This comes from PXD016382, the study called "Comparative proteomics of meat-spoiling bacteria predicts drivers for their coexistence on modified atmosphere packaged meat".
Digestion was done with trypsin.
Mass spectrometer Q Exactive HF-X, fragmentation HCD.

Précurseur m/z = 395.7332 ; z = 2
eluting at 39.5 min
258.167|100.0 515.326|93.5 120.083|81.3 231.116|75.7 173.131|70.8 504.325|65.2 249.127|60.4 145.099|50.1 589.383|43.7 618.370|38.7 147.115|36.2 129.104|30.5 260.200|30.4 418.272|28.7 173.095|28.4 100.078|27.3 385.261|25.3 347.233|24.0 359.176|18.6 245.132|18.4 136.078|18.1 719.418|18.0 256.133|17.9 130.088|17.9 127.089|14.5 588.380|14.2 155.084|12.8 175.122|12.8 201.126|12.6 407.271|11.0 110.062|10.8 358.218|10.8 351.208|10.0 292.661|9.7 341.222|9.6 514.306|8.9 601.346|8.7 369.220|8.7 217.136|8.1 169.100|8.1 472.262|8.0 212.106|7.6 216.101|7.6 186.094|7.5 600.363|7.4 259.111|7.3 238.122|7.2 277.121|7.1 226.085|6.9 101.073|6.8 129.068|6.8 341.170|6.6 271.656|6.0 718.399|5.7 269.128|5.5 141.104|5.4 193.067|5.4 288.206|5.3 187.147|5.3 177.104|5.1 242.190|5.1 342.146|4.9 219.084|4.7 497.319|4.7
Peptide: ATNPFLK
Confidence in the match: 99%
Modifications: none
Elemental formula: C37H59N9O10
Mass error: +16.9 ppm
Share of listed intensity explained: 36%
Bond coverage: 6 of 6
Organism: Brochothrix thermosphacta
Observed mass: 789.452 Da
Order not shown by the fragments: none
Annotated peaks: [(147.115, "y_1+"), (260.200, "y_2+"), (407.271, "y_3+"), (504.325, "y_4+"), (618.370, "y_5+"), (719.418, "y_6+"), (173.095, "b_2+"), (129.104, "y_1-H2O+"), (130.088, "y_1-NH3+"), (242.190, "y_2-H2O+"), (601.346, "y_5-NH3+"), (351.208, "y_6-H2O++"), (155.084, "b_2-H2O+"), (269.128, "b_3-H2O+"), (145.099, "a_2+"), (358.218, "internal PFL"), (359.176, "internal NPF"), (472.262, "internal NPFL"), (120.083, "Imm-F")]